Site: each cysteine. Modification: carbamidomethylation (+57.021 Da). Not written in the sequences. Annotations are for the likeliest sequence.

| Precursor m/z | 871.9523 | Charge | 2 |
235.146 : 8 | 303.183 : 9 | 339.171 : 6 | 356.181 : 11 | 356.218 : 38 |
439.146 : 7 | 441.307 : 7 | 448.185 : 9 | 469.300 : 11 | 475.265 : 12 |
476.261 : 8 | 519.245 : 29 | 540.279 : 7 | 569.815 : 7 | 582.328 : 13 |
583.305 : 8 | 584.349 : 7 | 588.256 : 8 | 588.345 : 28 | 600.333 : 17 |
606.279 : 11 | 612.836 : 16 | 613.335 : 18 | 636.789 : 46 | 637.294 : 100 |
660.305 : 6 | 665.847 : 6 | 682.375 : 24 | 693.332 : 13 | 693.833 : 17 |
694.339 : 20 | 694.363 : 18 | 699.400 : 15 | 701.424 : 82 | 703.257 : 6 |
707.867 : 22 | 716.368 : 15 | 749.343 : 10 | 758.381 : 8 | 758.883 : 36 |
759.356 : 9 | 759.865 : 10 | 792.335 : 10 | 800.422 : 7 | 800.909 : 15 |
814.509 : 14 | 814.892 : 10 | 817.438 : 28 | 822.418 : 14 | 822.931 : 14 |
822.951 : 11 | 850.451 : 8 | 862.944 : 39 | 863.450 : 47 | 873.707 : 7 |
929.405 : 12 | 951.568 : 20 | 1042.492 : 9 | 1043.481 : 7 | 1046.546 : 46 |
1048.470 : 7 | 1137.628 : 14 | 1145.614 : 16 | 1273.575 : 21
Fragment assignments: y3+ +GAR at 303.183, y5+ +AT at 475.265, y6+ +I at 588.345, y7+ +I at 701.424, y8+ +I at 814.509, y9+ +H at 951.568, y11+ +AD at 1137.628, y12++ +S at 612.836, y13++ +Y at 694.363, y14++ +E at 758.883, b3+ +[+26.0157]-VTE at 356.181, b4+ +Y at 519.245, b5+ +S at 606.279, b7+ +AD at 792.335, b8+ +H at 929.405, b9+ +I at 1042.492, y15-H2O++ at 800.422, y15-NH3++ at 800.909, b5-H2O+ at 588.256, precursor-H2O++ at 862.944, precursor-NH3++ at 863.450, y12++ M+1 at 613.335
ID: [+26.0157]-VTEYSADHIIIATGAR
Estimated confidence: toss-up
Observed mass: 1741.890 Da

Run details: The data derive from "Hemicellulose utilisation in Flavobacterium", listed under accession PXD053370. Source species: Flavobacterium sp. F52. Sample details: strain: DSM2064 (UW101); material: whole cells; medium: minimal A medium with xyloglucan. Proteins were cut into peptides with trypsin. What were the spectra measured on? Orbitrap Fusion.